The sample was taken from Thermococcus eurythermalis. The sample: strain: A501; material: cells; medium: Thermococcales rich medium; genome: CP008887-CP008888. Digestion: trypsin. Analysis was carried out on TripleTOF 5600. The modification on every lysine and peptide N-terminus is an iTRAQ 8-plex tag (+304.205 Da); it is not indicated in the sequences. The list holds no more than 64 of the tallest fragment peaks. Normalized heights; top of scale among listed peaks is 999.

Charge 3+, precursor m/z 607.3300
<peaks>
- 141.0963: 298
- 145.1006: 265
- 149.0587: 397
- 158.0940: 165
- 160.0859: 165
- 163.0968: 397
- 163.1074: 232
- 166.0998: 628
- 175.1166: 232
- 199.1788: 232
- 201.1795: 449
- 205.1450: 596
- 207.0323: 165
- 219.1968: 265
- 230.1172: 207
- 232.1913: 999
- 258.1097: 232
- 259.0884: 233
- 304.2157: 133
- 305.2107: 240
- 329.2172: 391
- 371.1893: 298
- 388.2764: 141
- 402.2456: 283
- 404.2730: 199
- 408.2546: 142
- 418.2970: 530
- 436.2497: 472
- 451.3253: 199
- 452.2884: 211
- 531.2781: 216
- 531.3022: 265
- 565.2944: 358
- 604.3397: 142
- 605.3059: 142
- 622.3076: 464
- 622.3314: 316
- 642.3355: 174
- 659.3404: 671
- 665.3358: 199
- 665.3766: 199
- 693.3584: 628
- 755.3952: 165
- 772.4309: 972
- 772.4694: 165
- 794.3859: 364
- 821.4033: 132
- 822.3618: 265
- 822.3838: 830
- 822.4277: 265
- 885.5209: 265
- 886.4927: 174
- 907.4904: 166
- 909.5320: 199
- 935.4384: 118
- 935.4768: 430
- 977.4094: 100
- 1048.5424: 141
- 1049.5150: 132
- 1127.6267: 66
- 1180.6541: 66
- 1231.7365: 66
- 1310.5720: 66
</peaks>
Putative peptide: MEGAELIIQEINR (99%)
Elemental formula: C71[13C]7H134N21[15N]O25S | Calculated mass: 1818.9816 Da | Neutral mass: 1818.968 Da
Marked peaks: 158.0940 = y1-17; 175.1166 = y1; 305.2107 = cleaved tag; 371.1893 = int(IQE); 402.2456 = y3; 408.2546 = a1; 436.2497 = b1; 531.2781 = y4; 565.2944 = b2; 622.3076 = b3; 659.3404 = y5; 693.3584 = b4; 755.3952 = y6-17; 772.4309 = y6; 822.3838 = b5; 885.5209 = y7; 935.4768 = b6; 1048.5424 = b7; 1127.6267 = y9; 1180.6541 = y10-18